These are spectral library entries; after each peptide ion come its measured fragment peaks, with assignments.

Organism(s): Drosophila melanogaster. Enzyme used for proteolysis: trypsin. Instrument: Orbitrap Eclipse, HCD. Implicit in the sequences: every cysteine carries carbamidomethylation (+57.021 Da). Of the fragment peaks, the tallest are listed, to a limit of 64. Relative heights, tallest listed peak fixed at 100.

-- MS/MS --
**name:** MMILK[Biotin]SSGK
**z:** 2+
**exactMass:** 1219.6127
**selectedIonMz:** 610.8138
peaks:
- 113.060 4
- 120.081 6
- 129.055 5
- 129.102 10 y1-H2O
- 130.086 2 y1-NH3
- 131.070 15
- 133.086 18
- 135.090 2
- 136.076 5
- 142.068 5
- 147.101 4
- 147.113 3 y1
- 149.045 6
- 149.081 10
- 167.055 6
- 175.119 3
- 177.112 5
- 183.149 5
- 187.090 21
- 190.072 5
- 199.180 3
- 204.134 4 y2
- 205.097 3
- 205.107 5
- 211.144 6
- 217.137 2
- 221.084 12
- 223.117 3
- 227.085 2
- 227.175 2
- 235.093 34 a2
- 239.095 20
- 263.073 2
- 263.089 34 b2
- 281.052 4
- 285.010 14
- 291.167 5 y3
- 299.062 22
- 310.158 29
- 310.213 2
- 344.975 3
- 355.070 100
- 373.080 5
- 376.172 8 b3
- 378.198 19 y4
- 383.174 3
- 400.985 4
- 415.036 6
- 418.995 8
- 424.200 2
- 442.213 3
- 468.263 4
- 479.772 4 y7^2
- 489.055 2
- 555.295 2 internal LK[Biotin]S
- 581.347 6 internal ILK[Biotin]
- 698.335 2
- 714.359 2 y5-H2O
- 732.368 33 y5
- 811.421 2
- 845.451 39 y6
- 910.483 2
- 958.535 40 y7
- 1089.574 12 y8
Reliability: good, 90%

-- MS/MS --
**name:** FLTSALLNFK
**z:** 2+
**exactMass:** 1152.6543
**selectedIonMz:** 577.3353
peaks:
- 110.071 4
- 120.081 70 imm(F)
- 129.102 21 y1-H2O
- 130.086 4 y1-NH3
- 131.070 4
- 133.086 16
- 136.075 29
- 143.118 9
- 147.112 8 y1
- 149.045 5
- 159.091 7
- 167.055 4
- 171.076 4
- 171.113 4
- 175.119 6
- 185.117 5
- 185.128 3 internal AL
- 185.165 4
- 187.144 3 internal LT-CO
- 215.138 4 internal LT
- 221.084 12
- 223.144 3
- 227.175 3 internal LL
- 228.135 3 internal LN
- 233.165 63 a2
- 234.123 3
- 239.095 21
- 242.113 5 internal TSA-H2O
- 260.125 4 internal TSA
- 261.160 24 b2
- 268.978 3
- 272.173 3
- 281.051 4
- 285.010 24
- 294.182 7 y2
- 299.062 19
- 310.158 4
- 331.175 3
- 344.976 3
- 355.070 100
- 373.080 5
- 373.209 5 internal LTSA
- 391.198 6 y3-NH3
- 408.225 16 y3
- 415.036 8
- 418.995 8
- 435.235 5
- 504.283 4 y4-NH3
- 521.308 13 y4
- 536.287 3
- 548.317 6
- 568.325 5 precursor-H2O^2
- 634.391 11 y5
- 642.395 3
- 675.349 4
- 676.371 5
- 705.428 15 y6
- 713.428 6
- 777.416 4
- 792.460 26 y7
- 876.494 5
- 893.507 60 y8
- 903.488 5
- 1006.587 6 y9
Reliability: firm, 99%

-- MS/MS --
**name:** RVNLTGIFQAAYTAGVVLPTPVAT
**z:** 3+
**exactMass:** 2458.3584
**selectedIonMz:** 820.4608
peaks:
- 159.092 28
- 169.133 46 internal PV-CO
- 171.113 20 internal GI
- 173.092 18 y2-H2O
- 175.119 16
- 181.097 15 internal PT-H2O
- 183.149 15 internal LP-CO
- 185.165 57 internal VL-CO
- 187.144 15
- 191.103 19 y2
- 197.128 47 internal PV
- 199.108 20 internal PT
- 201.123 20
- 211.144 16 internal LP
- 213.160 68 internal VL
- 226.119 19
- 228.134 18 internal NL
- 229.155 21
- 230.113 16 internal TAG
- 240.134 39
- 244.166 17
- 258.145 15
- 268.130 31
- 268.166 42 internal PVA
- 276.134 38 internal FQ
- 310.158 70
- 326.244 27
- 369.213 16 y4-H2O
- 381.214 18
- 387.224 60 y4
- 389.181 16
- 395.229 24 internal PTPV
- 451.266 21 b8^2
- 466.266 26 internal PTPVA
- 515.295 38 b9^2
- 550.814 75 b10^2
- 567.313 29 y6-H2O
- 585.324 51 y6
- 586.332 55 b11^2
- 641.372 18 b6
- 698.410 16 y7
- 709.382 15 b13-H2O^2
- 709.880 16 b13-NH3^2
- 718.388 27 b13^2
- 720.369 19
- 744.898 17 b14-H2O^2
- 745.402 19 b14-H2O^2 13C
- 754.456 84 b7
- 773.413 15 b15-H2O^2
- 782.416 22 b15^2
- 822.946 19 b16-H2O^2
- 901.521 42 b8
- 935.993 22
- 954.431 15
- 986.521 31
- 1003.005 17
- 1029.581 41 b9
- 1031.522 34
- 1043.061 23
- 1100.619 34 b10
- 1144.607 15
- 1171.655 100 b11
- 1334.717 28 b12
- 1875.055 15 b18
Reliability: firm, 99%

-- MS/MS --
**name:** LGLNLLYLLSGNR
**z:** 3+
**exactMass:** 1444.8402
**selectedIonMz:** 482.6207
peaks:
- 129.102 5
- 133.086 28
- 136.075 49 imm(Y)
- 147.080 9
- 155.070 3
- 161.059 7
- 171.112 4 b2
- 173.128 4
- 175.119 11 y1
- 177.112 14
- 181.158 3
- 199.180 9 internal LL-CO
- 200.139 3 internal LN-CO
- 213.148 10
- 227.091 4
- 227.175 5 internal LL
- 227.200 69
- 228.134 6 internal LN
- 239.148 3
- 239.175 6
- 249.159 7
- 283.175 12
- 284.197 4 b3
- 285.156 10 internal GLN
- 329.156 3 y3-NH3
- 341.217 10 internal LNL
- 346.182 25 y3
- 353.216 3
- 370.244 4 a4
- 393.154 10
- 398.240 18 b4
- 399.164 4
- 409.281 5
- 415.204 4 y4-H2O
- 416.188 8 y4-NH3
- 426.826 3
- 433.215 100 y4
- 440.302 3
- 464.808 7
- 466.302 18
- 471.780 4
- 494.297 17 b5-NH3
- 511.323 18 b5
- 516.282 3
- 528.288 5 y5-H2O
- 529.273 4 y5-NH3
- 544.277 5
- 546.299 88 y5
- 579.384 9
- 598.335 3
- 602.611 3
- 607.381 7 b6-NH3
- 624.406 14 b6
- 629.366 5 y11-H2O^2
- 641.372 3 y6-H2O
- 657.358 7
- 659.382 39 y6
- 674.385 11
- 742.447 9
- 770.443 10 b7-NH3
- 787.470 11 b7
- 805.432 4
- 822.444 26 y7
- 935.540 3 y8
Reliability: firm, 99%

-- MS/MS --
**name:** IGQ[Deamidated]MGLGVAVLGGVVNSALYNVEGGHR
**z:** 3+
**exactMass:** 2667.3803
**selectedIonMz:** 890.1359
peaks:
- 159.091 36
- 169.133 25
- 171.112 45 b2
- 173.092 24
- 175.119 29 y1
- 181.615 39
- 191.103 42
- 200.139 29
- 201.086 30
- 213.159 28
- 229.118 27
- 230.112 33
- 242.149 36
- 258.109 27
- 300.155 26 b3
- 315.109 58
- 327.203 32 internal GLGV
- 329.145 34
- 332.160 43
- 381.215 28
- 414.236 26
- 417.249 25
- 426.220 27 y4
- 447.223 32
- 488.216 34 b5
- 506.249 29
- 510.256 37
- 563.761 45
- 601.301 25 b6
- 621.295 25
- 623.291 25
- 637.310 100 y6-NH3
- 637.800 30
- 654.323 36 y6
- 672.818 58
- 768.374 56 y7
- 798.384 33
- 824.390 87
- 867.952 28
- 909.007 25
- 912.426 48
- 930.454 40
- 931.437 84 y8
- 937.474 62
- 945.210 26
- 1044.517 69 y9
- 1066.520 51
- 1115.559 24 y10
- 1126.518 75
- 1132.621 31
- 1197.560 48
- 1202.591 34 y11
- 1203.576 36
- 1275.573 24
- 1299.634 26
- 1308.594 25
- 1316.633 80 y12
- 1325.625 47
- 1344.620 36
- 1415.698 28 y13
- 1458.731 28
- 1571.781 33 y15
- 1628.807 55 y16
- 1741.883 28 y17
Reliability: firm, 98%